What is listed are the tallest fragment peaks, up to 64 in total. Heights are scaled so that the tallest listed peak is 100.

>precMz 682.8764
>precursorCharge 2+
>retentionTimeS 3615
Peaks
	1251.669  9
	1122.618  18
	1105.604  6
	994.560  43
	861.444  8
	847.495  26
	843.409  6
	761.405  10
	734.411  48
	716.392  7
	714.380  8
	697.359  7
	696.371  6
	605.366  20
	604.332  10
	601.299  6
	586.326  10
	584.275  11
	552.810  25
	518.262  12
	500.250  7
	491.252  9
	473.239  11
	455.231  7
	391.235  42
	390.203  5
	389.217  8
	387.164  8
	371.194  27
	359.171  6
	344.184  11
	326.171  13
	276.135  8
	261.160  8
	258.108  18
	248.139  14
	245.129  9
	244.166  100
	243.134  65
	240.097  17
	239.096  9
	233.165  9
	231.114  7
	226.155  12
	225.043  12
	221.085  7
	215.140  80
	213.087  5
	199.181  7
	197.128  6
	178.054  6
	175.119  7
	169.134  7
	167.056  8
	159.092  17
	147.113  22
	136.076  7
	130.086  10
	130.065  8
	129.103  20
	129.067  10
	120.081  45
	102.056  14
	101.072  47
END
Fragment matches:
- 147.113: y1
- 244.166: y2
- 391.235: y3
- 605.366: y5
- 734.411: y6
- 847.495: y7
- 994.560: y8
- 1122.618: y9
- 1251.669: y10
- 243.134: b2
- 371.194: b3
- 518.262: b4
- 861.444: b7
- 129.103: y1-H2O
- 130.086: y1-NH3
- 226.155: y2-H2O
- 716.392: y6-H2O
- 1105.604: y9-NH3
- 552.810: y9-H2O(2+)
- 500.250: b4-H2O
- 215.140: a2
- 233.165: internal FI-CO
- 240.097: internal EQ-H2O
- 245.129: internal FP
- 248.139: internal QF-CO
- 258.108: internal EQ
- 261.160: internal FI
- 276.135: internal QF
- 326.171: internal IET-H2O
- 344.184: internal IET
- 389.217: internal QFI
- 390.203: internal FIE
- 491.252: internal FIET
- 101.072: imm Q
- 102.056: imm E
- 120.081: imm F
Match: IEQFIETLFPK (firm)
Modified residues: none
Formula: C66H101N13O18
Calculated monoisotopic mass: 1363.7388 Da
Explained intensity: 78%
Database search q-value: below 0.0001
Protein match: Squalene synthase ERG9 (ERG9, V6RPN0)
Protein positions: 371-381
Organism: Gibberella zeae
Neutral mass: 1363.738 Da
Order not shown by the fragments: none

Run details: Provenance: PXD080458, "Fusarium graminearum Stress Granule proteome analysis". The sample was sourced from Fusarium graminearum. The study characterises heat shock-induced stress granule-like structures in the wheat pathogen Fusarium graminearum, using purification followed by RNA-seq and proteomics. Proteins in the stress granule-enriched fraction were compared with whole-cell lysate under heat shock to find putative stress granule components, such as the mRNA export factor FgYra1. Sample conditions: extract: stress granule-enriched fraction. Protein cleavage by trypsin. Which instrument? Q Exactive.